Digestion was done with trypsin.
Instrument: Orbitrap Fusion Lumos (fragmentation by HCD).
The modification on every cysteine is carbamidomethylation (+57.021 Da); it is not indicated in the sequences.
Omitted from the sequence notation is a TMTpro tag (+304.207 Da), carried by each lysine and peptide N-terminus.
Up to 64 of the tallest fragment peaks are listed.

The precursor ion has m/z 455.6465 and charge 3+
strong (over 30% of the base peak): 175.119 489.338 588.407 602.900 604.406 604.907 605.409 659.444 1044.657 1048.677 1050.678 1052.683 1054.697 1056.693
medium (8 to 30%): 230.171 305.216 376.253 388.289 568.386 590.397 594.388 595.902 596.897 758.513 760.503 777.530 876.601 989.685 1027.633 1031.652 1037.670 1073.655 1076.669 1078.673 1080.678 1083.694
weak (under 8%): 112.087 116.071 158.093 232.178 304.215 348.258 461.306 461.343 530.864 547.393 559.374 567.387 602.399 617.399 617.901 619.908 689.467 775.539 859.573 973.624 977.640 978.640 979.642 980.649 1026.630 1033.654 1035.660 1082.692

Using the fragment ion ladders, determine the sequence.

From precursor m/z 455.6465 and charge 3+, the neutral mass comes to 1363.918 Da.

Beginning at water plus a proton (19.018), read the y ions from the C-terminus:
y1 175.119: +156.101 = R
y(n) 777.530: +602.411 = an open gap
y(n) 876.601: +99.071 = V
y(n) 989.685: +113.084 = L/I
Beyond the last y ion, up to the whole peptide (MH+): 375.24 = A with the terminal +304.21

b ions in order from the N-terminus, measured from a proton (1.007):
b1 376.253: +375.246 = A with the terminal +304.21
b2 489.338: +113.085 = L/I
b3 588.407: +99.069 = V
b4 659.444: +71.037 = A
b5 758.513: +99.069 = V
Gap from the last b ion to MH+ - H2O: 588.40 = a mass that would fit K(+304.21) + R

Joining the ladders at b 758.513 and y 175.119: 432.30 = K(+304.21)

Matched to ALVAVKR, 1363.916 Da calc. These steps cannot tell L from I.

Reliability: 99%
Peak assignments: 112.087 [Imm-R-NH3], 158.093 [y1-NH3], 175.119 [y1], 304.215 [y2 2+], 305.216 [cleaved tag], 348.258 [a1], 376.253 [b1], 461.343 [a2], 489.338 [b2], 588.407 [b3], 590.397 [y2-NH3], 659.444 [b4], 689.467 [y3-NH3], 758.513 [b5], 760.503 [y4-NH3], 777.530 [y4], 859.573 [y5-NH3], 876.601 [y5], 989.685 [y6]